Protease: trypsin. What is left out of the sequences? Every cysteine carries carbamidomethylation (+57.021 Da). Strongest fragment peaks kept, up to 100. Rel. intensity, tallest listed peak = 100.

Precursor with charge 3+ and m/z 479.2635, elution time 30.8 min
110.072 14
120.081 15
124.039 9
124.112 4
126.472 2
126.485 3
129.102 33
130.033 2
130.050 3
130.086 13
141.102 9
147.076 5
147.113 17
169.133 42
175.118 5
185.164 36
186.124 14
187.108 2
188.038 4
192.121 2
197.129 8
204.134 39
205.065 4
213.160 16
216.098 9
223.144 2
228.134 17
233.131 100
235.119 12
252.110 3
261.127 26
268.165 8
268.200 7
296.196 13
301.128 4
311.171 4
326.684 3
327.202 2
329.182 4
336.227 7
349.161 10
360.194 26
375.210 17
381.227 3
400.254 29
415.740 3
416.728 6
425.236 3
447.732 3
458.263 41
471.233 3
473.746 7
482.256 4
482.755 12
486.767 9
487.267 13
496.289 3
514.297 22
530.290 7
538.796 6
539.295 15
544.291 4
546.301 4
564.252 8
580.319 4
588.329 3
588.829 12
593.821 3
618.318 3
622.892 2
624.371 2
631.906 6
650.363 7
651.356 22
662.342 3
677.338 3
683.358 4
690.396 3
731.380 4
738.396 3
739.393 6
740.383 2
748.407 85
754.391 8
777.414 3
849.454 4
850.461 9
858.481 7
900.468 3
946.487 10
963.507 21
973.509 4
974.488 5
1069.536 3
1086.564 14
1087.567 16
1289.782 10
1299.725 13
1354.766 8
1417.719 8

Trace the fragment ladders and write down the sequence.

The neutral mass of the precursor (m/z 479.2635, 3+) is 1434.769 Da.

y ions in order from the C-terminus, measured from water plus a proton (19.018):
y1 147.113: +128.095 = K
y2 204.134: +57.021 = G
y4 400.254: +196.120 = a gap that may be P + V (this step gives no order)
y5 514.297: +114.043 = N
y6 651.356: +137.059 = H
y7 748.407: +97.051 = P
y8 849.454: +101.047 = T
y9 963.507: +114.053 = N
Remainder from the last y ion to MH+: 472.27 = residues left unassigned

Series: b; read from: N-terminus; start: a proton (1.007):
b2 261.127: +260.120 = a gap that may be L/I + M(+15.99), or P + Y (this step gives no order)
b3 360.194: +99.067 = V

b 360.194 plus y 963.507 differs from the neutral mass plus two protons by 113.08 = L/I

So far the sequence reads [gap 260.120]VLNTPHN[gap 196.120]GK, with masses in place of the unread parts. Leu and Ile weigh the same, so both are written L.

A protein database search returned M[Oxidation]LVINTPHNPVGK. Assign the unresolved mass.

260.120 Da is M[Oxidation]L, whose residues add up to 260.119.
196.120 Da is PV, whose residues add up to 196.121.
Whole peptide: calculated 1434.765 Da, measured 1434.769.

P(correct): 99%
Assigned peaks: 110.072 immonium H, 129.102 y1-H2O, 130.086 y1-NH3, 147.113 y1, 185.164 int(LV-CO), 186.124 y2-H2O, 187.108 y2-NH3, 192.121 y4-NH3^2+, 197.129 b2-CH4SO, 204.134 y2, 213.160 int(LV), 216.098 int(NT), 228.134 int(IN), 233.131 a2, 235.119 int(PH), 252.110 int(HN), 261.127 b2, 296.196 b3-CH4SO, 311.171 int(NPV), 327.202 int(VIN), 329.182 int(INT), 349.161 int(PHN), 360.194 b3, 400.254 y4, 425.236 y8^2+, 473.746 y9-NH3^2+, 482.256 y9^2+, 514.297 y5, 538.796 y10^2+, 588.329 y11^2+, 624.371 b6-CH4SO, 651.356 y6, 731.380 y7-NH3, 748.407 y7, 849.454 y8, 858.481 b8-CH4SO, 963.507 y9